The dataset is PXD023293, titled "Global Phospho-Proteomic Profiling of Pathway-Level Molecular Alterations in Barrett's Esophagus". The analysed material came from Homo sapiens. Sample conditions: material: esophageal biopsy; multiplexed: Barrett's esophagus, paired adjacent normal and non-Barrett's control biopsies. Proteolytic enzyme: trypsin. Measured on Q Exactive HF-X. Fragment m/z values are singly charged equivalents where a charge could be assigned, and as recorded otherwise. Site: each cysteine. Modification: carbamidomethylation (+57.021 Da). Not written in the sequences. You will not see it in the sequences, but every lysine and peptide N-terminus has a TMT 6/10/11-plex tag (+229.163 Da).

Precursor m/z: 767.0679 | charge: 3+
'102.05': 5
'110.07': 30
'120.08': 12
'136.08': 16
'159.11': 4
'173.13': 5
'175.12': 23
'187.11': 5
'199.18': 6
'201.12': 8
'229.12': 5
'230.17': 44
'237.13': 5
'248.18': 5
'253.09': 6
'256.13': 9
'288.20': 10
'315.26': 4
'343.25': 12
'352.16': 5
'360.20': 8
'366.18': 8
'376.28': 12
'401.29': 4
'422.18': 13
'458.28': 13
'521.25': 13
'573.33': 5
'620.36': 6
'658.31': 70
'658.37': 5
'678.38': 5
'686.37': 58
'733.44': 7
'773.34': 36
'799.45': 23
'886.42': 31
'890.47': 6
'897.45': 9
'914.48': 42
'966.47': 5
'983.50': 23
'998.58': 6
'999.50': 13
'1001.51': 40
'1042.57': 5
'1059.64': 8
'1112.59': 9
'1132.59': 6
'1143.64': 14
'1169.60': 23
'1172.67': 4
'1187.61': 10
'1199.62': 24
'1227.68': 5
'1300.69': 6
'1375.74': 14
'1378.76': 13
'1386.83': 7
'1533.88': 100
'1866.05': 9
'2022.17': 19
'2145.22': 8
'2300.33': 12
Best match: LDNNLDSVSLLIDHVCSR 0.99
Modifications: only the fixed ones | Elemental formula: C94[13C]4H164N27[15N]O33S | Precursor error: -1.0 ppm | Matched intensity: 64% | Backbone bonds with an ion: 15 of 17 | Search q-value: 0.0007 | Protein match: WD repeat-containing protein 26 (WDR26, Q9H7D7) | Protein's organism: Homo sapiens | Observed mass: 2298.182 Da
Marked peaks:
658.31	y5
686.37	b4
230.17	intact tag
914.48	b6
1001.51	b7
773.34	y6
886.42	y7
110.07	immonium H
1199.62	y10
983.50	b7-18
175.12	y1
1169.60	b9-18
799.45	b5
458.28	b2
521.25	y4
422.18	y3
999.50	y8
343.25	b1
1187.61	b9
1112.59	y9
897.45	b6-17
201.12	int(SL)
366.18	int(IDH)
1300.69	b10
253.09	int(DH)
237.13	int(HV)
173.13	int(SL-28)
229.12	int(LD)
352.16	int(DHV)
658.37	a4
187.11	int(SV)
315.26	a1
159.11	int(SV-28)